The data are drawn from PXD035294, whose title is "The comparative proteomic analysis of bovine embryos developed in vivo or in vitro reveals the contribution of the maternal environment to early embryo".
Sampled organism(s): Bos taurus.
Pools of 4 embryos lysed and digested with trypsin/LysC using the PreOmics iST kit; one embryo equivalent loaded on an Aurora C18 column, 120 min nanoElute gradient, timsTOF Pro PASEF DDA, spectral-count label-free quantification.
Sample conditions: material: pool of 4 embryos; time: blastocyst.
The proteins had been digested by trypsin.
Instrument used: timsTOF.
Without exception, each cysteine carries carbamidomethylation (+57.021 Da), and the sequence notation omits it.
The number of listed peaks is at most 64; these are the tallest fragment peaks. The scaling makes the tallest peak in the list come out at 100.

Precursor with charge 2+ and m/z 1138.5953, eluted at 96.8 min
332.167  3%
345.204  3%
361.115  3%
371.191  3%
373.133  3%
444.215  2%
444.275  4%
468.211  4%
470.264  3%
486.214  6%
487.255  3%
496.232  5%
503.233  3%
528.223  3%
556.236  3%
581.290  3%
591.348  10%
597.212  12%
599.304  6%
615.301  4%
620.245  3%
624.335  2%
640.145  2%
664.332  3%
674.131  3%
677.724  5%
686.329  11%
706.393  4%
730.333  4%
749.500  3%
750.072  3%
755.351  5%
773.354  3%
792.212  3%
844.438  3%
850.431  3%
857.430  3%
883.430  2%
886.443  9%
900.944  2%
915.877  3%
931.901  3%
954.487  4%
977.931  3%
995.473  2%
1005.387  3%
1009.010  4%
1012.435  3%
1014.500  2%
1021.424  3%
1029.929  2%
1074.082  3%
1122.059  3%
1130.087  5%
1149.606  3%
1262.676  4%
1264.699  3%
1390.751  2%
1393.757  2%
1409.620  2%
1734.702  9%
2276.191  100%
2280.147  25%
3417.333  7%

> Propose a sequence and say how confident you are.
EGALDLSSLGAIDTTQLFSLPK (99%)

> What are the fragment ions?
371.191 b4 | 444.275 y4 | 468.211 b5-H2O | 486.214 b5 | 581.290 b6-H2O | 591.348 y5 | 599.304 b6 | 686.329 b7 | 755.351 b8-H2O | 773.354 b8 | 886.443 b9 | 1014.500 b11 | 1074.082 y21 2+ | 1130.087 prec-NH3 2+ | 1149.606 y10 | 1262.676 y11 | 1390.751 y13 | 2276.191 prec

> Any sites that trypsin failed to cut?
Count: 0.

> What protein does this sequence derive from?
Phosphoenolpyruvate carboxykinase [GTP], mitochondrial (PCK2, F1MDS3), residues 579 to 600 (shared; other genes: 1).

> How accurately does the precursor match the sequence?
Error in ppm: -8.2 (calculated m/z 1138.6046).

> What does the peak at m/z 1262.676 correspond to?
The peak at m/z 1262.676 is y11: the last 11 residues (IDTTQLFSLPK), charge 1+.